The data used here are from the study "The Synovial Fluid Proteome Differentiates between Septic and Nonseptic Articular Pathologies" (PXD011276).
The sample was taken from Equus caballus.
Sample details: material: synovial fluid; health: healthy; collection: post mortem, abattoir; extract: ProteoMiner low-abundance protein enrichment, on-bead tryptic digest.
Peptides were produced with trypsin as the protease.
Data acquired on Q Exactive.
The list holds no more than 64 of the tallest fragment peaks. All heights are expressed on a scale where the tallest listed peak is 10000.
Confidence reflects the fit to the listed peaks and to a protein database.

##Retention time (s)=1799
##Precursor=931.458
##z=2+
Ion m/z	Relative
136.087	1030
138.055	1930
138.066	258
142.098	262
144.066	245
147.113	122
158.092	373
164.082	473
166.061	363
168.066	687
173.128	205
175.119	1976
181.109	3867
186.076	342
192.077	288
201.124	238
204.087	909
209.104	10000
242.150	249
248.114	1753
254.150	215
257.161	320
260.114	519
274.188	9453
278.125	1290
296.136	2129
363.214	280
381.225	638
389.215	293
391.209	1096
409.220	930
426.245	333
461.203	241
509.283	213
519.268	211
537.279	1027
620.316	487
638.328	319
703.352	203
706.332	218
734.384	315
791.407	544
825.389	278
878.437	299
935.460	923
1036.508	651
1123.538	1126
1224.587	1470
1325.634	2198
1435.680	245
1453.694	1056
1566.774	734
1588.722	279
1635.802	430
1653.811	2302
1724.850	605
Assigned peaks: 175.119 y1; 274.188 y2; 389.215 y3; 734.384 y6; 791.407 y7; 878.437 y8; 935.460 y9; 1036.508 y10; 1123.538 y11; 1224.587 y12; 1325.634 y13; 1453.694 y14; 1566.774 y15; 1653.811 y16; 1724.850 y17; 209.104 b2; 296.136 b3; 409.220 b4; 537.279 b5; 638.328 b6; 1588.722 b16; 158.092 y1-17; 257.161 y2-17; 1435.680 y14-18; 1635.802 y16-18; 278.125 b3-18; 391.209 b4-18; 519.268 b5-18; 620.316 b6-18; 181.109 a2; 381.225 a4; 509.283 a5; 173.128 internal SL-28; 201.124 internal SL; 242.150 internal LQ; 461.203 internal PFTD
ID: HASLQTTSTGSGPFTDVR
Estimated probability: 0.99
PTMs: none
Molecular formula: C78H124N24O29
Share of listed intensity explained: 82%
Backbone bonds with an ion: 15 of 17
Taxon: Equus caballus
Observed mass: 1860.901 Da